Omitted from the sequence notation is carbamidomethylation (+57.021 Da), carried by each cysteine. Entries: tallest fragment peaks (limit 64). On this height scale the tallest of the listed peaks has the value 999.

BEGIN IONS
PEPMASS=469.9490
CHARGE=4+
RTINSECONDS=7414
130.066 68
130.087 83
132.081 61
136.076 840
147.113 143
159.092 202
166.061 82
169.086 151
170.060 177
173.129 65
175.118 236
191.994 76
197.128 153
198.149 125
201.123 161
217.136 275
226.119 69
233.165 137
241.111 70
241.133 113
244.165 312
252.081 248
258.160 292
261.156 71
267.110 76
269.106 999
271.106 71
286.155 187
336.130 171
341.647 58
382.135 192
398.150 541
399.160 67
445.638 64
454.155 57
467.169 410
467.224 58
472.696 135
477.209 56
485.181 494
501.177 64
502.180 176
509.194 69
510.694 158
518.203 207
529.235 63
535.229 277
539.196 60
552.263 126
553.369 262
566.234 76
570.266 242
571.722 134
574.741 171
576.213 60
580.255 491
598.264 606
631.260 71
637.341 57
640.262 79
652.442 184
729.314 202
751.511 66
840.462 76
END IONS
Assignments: 147.113: y1+, 261.156: y2+, 535.229: y4+, 518.203: y8++, 574.741: y9++, 640.262: y10++, 269.106: b2+, 398.150: b3+, 485.181: b4+, 598.264: b5+, 729.314: b6+, 571.722: b9++, 130.087: y1-NH3+, 509.194: y8-H2O++, 566.234: y9-NH3++, 631.260: y10-H2O++, 467.169: b4-H2O+, 580.255: b5-H2O+, 241.111: a2+, 173.129: internal SL-CO, 201.123: internal SL, 267.110: internal HE, 467.224: internal HESL
Candidates, best first:
- MHESLMLFDSICNNK + a calcium ion in place of two protons (+37.947 Da) (site open)	probable, 90%
From protein: Guanine nucleotide-binding protein G(o) subunit alpha (Gnao1, P18872)
Organism: Mus musculus
Precursor neutral mass: 1875.767 Da

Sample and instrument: Species: Mus musculus. Conditions of this sample: material: whole brain lysate immunoprecipitate; treatment: anti-Gαo IP, GTPγS; dose: 100 µM nucleotide; extract: gel plug in-gel tryptic digest. Proteins were proteolysed with trypsin. MS used: Q Exactive Plus.